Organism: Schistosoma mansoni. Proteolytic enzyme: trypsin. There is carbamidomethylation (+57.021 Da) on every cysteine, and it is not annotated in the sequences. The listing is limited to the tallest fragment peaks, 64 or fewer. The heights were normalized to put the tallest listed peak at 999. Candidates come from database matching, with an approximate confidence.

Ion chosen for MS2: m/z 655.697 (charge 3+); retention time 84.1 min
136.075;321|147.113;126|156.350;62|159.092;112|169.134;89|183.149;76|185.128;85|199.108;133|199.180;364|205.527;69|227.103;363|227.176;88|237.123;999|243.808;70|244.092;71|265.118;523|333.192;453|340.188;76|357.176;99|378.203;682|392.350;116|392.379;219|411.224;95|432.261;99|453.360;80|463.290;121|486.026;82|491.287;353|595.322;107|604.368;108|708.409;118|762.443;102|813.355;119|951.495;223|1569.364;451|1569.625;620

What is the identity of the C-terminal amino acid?
The residue is lysine (K).

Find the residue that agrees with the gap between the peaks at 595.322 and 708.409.
Gap: 113.087 | Match: leucine or isoleucine (L/I) | Residue mass: 113.084

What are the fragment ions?
136.075 is imm. Y, 147.113 is y1, 159.092 is imm. W, 185.128 is internal-LA, 199.108 is internal-PE-28, 199.180 is internal-LI-28, 227.103 is internal-PE, 227.176 is internal-LI, 237.123 is a2, 244.092 is internal-NE, 265.118 is b2, 333.192 is y2, 340.188 is internal-IPE, 357.176 is internal-NEI, 378.203 is b3, 411.224 is internal-PELA, 432.261 is y3, 463.290 is a4, 491.287 is b4, 595.322 is y4, 604.368 is b5, 708.409 is y5, 951.495 is y7

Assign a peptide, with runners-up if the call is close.
1. TYLIIPELANEIYVWK (99%)

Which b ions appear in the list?
b2, b3, b4 and b5.

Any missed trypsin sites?
None were missed.

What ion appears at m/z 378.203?
At m/z 378.203 the ion is b3, which denotes the first 3 residues (TYL), charge 1+.